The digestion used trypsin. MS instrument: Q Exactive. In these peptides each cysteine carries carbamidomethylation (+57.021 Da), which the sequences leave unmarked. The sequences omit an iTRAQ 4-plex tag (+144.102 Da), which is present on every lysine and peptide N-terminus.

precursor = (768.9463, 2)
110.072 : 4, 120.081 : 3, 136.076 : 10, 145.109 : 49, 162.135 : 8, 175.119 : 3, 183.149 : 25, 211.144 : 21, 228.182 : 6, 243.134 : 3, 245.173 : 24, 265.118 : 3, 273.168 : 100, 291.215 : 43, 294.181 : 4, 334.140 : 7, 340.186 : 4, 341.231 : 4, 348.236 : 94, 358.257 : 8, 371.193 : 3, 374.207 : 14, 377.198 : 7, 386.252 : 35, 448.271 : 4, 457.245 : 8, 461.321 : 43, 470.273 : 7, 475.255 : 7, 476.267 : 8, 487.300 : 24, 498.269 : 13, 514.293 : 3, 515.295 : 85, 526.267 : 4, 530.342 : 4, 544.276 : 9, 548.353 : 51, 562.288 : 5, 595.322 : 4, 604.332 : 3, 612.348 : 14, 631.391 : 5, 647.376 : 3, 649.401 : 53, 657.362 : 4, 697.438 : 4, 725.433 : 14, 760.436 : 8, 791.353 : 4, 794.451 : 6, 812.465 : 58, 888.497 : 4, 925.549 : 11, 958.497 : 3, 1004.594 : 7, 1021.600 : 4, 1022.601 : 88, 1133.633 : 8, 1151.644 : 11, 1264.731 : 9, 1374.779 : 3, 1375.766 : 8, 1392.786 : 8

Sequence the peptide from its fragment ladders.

The precursor's neutral mass is 1535.878 Da, given m/z 768.9463 and charge 2+.

y series, reading in from the C-terminus, initial value water plus a proton (19.018):
y1 291.215: +272.197 = K(+144.10)
y2 348.236: +57.021 = G
y3 461.321: +113.085 = L/I
y4 548.353: +87.032 = S
y5 649.401: +101.048 = T
y6 812.465: +163.064 = Y
y7 925.549: +113.084 = L/I
y8 1022.601: +97.052 = P
y9 1151.644: +129.043 = E
y10 1264.731: +113.087 = L/I
Step from the final y ion to the whole peptide (MH+): 272.15 = Q with the terminal +144.10

b series read N-terminus first; origin at a proton (1.007):
b1 273.168: +272.161 = Q with the terminal +144.10
b2 386.252: +113.084 = L/I
b3 515.295: +129.043 = E
b4 612.348: +97.053 = P
b5 725.433: +113.085 = L/I
b6 888.497: +163.064 = Y

The peptide that matches is QLEPIYTSLGK, with a calculated mass of 1535.880 Da. Caveat: nothing in these steps tells L from I.

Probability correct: 0.99
Peak annotations:
immonium Y 136.076
cleaved tag 145.109
int PI-CO 183.149
int PI 211.144
int LE 243.134
a1 245.173
int YT 265.118
b1 273.168
y1 291.215
int LEP 340.186
y2 348.236
a2 358.257
int PIY 374.207
b2 386.252
y3 461.321
int PIYT 475.255
a3 487.300
b3-NH3 498.269
b3 515.295
y4-H2O 530.342
y4 548.353
int PIYTS 562.288
b4-NH3 595.322
b4 612.348
y5-H2O 631.391
y5 649.401
a5 697.438
b5 725.433
parent-NH3^2 760.436
y6-H2O 794.451
y6 812.465
b6 888.497
y7 925.549
y8-H2O 1004.594
y8 1022.601
y9-H2O 1133.633
y9 1151.644
y10 1264.731